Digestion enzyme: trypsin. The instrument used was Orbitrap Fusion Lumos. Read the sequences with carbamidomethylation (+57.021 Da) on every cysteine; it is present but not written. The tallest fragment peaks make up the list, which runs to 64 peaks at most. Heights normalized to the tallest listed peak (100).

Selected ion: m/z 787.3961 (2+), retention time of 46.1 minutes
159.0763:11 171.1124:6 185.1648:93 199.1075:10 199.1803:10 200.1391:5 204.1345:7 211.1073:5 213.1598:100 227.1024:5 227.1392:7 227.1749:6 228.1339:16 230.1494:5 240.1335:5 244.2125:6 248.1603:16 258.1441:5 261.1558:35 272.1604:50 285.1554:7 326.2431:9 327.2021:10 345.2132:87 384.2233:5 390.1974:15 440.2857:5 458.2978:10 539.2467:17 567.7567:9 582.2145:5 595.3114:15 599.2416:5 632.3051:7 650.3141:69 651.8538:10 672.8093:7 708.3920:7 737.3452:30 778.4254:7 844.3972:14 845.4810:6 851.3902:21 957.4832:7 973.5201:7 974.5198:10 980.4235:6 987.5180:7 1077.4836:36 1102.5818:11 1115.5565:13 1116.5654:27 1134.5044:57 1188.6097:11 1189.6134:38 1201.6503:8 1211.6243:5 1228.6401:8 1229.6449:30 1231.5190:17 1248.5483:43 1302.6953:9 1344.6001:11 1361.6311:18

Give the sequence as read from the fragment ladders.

With a charge of 2+, the precursor at m/z 787.3961 amounts to 1572.778 Da as a neutral molecule.

Reading from the C-terminal end, the y series starts at water plus a proton (19.018):
y2 204.1345: +185.1167 = a gap (could be G + K, in either order)
y3 261.1558: +57.0213 = G
y4 390.1974: +129.0416 = E
y6 650.3141: +260.1167 = a gap (could be L/I + M(+15.99), or P + Y, in either order)
y7 737.3452: +87.0311 = S
y8 851.3902: +114.0450 = N
y9 980.4235: +129.0333 = E
y10 1077.4836: +97.0601 = P
y11 1134.5044: +57.0208 = G
y12 1248.5483: +114.0439 = N
y13 1361.6311: +113.0828 = L/I
Whole peptide (MH+) minus the last y ion: 212.15 = a gap (could be L/I + V, in either order)

For the b series, read from the N-terminus and start from a proton (1.007):
b2 213.1598: +212.1525 = a gap (could be L/I + V, in either order)
b3 326.2431: +113.0833 = L/I
b4 440.2857: +114.0426 = N

Putting the steps together: <212.1525>LNGPENS<260.1167>EG<185.1167>. This is not a full sequence. Leu and Ile weigh the same, so both are written L.

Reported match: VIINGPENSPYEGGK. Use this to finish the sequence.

- VI: calculated 212.152, observed 212.1525
- PY: calculated 260.116, observed 260.1167
- GK: calculated 185.116, observed 185.1167
The peptide's calculated mass is 1572.778 Da.

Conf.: 0.99
Assigned peaks:
213.1598: b(2)+
185.1648: a(2)+
650.3141: y(6)+
1134.5044: y(11)+
1248.5483: y(12)+
1077.4836: y(10)+
261.1558: y(3)+
737.3452: y(7)+
851.3902: y(8)+
1361.6311: y(13)+
1231.5190: y(12)-NH3+
539.2467: y(10)++
228.1339: internal-IN
390.1974: y(4)+
1344.6001: y(13)-NH3+
199.1075: internal-PE-CO
199.1803: internal-II-CO
326.2431: b(3)+
567.7567: y(11)++
204.1345: y(2)+
632.3051: y(6)-H2O+
285.1554: internal-ING
672.8093: y(13)-NH3++
980.4235: y(9)+
227.1749: internal-II
200.1391: internal-IN-CO
440.2857: b(4)+
227.1024: internal-PE
Probable second peptide in the scan: TGLLSQEKEEIPTK, charge 2, m/z 786.93; its peaks: b(2)+ 159.0763, y(2)+ 248.1603, b(3)+ 272.1604, y(3)+ 345.2132, y(4)+ 458.2978, y(8)+ 973.5201, b(10)+ 1115.5565, y(10)+ 1188.6097, b(11)+ 1228.6401